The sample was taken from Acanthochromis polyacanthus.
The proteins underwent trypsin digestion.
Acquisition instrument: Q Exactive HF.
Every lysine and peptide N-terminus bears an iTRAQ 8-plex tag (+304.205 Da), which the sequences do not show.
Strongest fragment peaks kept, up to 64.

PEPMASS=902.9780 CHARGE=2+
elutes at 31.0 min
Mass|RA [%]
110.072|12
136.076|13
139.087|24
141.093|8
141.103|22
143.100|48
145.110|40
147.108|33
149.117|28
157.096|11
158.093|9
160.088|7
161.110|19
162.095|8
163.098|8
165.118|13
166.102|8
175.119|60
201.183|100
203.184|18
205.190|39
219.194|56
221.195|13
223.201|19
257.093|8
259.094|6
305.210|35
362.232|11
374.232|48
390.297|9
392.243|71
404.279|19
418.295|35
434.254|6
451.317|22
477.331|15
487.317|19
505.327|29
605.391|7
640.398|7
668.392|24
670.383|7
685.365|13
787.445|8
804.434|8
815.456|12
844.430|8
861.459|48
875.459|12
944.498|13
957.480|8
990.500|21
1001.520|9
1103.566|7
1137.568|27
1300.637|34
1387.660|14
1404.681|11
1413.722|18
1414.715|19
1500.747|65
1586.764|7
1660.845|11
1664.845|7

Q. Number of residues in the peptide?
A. 13 residues in total.

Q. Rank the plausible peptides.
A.
#1 SIYFEGPFGQTVR | 99%

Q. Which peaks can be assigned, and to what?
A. 136.076 (Imm-Y), 158.093 (y1-17), 175.119 (y1), 305.210 (intact tag), 392.243 (b1), 477.331 (a2), 487.317 (b2-18), 505.327 (b2), 640.398 (a3), 668.392 (b3), 804.434 (y7), 815.456 (b4), 844.430 (y8-17), 861.459 (y8), 944.498 (b5), 990.500 (y9), 1001.520 (b6), 1137.568 (y10), 1300.637 (y11), 1413.722 (y12), 1414.715 (y12+i)

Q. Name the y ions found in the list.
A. y1, y7, y8, y9, y10, y11 and y12.